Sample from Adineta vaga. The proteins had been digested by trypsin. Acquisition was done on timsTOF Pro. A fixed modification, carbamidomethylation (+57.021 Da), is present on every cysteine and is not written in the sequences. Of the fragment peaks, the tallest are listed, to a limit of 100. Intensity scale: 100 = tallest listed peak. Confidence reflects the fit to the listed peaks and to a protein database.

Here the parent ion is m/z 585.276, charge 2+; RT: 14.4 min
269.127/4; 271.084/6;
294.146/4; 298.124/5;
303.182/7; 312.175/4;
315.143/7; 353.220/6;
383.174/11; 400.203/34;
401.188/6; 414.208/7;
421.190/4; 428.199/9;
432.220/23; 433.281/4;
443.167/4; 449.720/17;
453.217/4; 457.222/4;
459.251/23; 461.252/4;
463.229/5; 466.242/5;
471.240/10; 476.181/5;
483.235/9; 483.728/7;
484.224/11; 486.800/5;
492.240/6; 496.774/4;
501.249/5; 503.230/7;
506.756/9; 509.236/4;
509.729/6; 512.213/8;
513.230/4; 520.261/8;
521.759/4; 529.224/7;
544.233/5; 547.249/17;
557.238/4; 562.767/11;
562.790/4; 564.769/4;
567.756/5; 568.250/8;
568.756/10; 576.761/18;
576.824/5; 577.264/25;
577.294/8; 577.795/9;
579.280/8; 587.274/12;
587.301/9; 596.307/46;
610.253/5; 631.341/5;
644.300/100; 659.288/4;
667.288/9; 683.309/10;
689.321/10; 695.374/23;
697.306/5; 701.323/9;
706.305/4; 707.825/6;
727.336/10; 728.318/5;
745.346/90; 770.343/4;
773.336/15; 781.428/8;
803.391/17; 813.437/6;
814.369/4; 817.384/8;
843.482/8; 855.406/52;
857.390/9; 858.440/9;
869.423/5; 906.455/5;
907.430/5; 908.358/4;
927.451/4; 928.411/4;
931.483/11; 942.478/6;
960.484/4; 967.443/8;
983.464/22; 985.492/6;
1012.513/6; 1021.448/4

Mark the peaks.
312.175: y2
459.251: y3
596.307: y4
695.374: y5
855.406: y6
428.199: y6^2
983.464: y7
492.240: y7^2
315.143: b2
579.280: y4-NH3
483.728: y7-NH3^2
298.124: b2-NH3
576.761: precursor-NH3^2
544.233: internal CVHF
577.264: precursor-NH3^2 iso1

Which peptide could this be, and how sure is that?
WQCVHFHR, 0.99

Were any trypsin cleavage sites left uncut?
No, none.